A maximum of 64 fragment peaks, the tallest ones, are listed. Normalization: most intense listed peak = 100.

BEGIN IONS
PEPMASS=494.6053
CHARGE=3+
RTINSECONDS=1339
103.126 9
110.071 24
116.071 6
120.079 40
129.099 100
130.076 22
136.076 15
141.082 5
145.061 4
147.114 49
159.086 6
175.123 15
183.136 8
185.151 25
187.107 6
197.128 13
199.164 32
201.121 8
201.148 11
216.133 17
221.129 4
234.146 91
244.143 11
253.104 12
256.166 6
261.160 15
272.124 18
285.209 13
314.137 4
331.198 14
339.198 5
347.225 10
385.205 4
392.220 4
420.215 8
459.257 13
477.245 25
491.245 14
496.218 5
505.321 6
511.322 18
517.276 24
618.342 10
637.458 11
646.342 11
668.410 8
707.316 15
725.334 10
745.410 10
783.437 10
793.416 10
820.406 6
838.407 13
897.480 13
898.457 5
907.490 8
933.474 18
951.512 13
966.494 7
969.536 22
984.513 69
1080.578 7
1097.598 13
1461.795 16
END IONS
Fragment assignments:
y1 +K	147.114
y6	668.410
y7 +D	783.437
y7^2	392.220
y8 +N	897.480
y9 +S	984.513
y10 +I	1097.598
b3 +GDV	272.124
b4 +I	385.205
y9-18	966.494
y10-17	1080.578
a2	145.061
H immonium	110.071
Sequence: GDVIISNDGHTILK - confident
Modified residues: none
Elemental formula: C64H108N18O22
Calculated mass: 1480.7886 Da
Precursor mass error: +3.7 ppm
Explained intensity: 22%
Bonds covered: 7 of 13
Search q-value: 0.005

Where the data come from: Digestion enzyme: trypsin.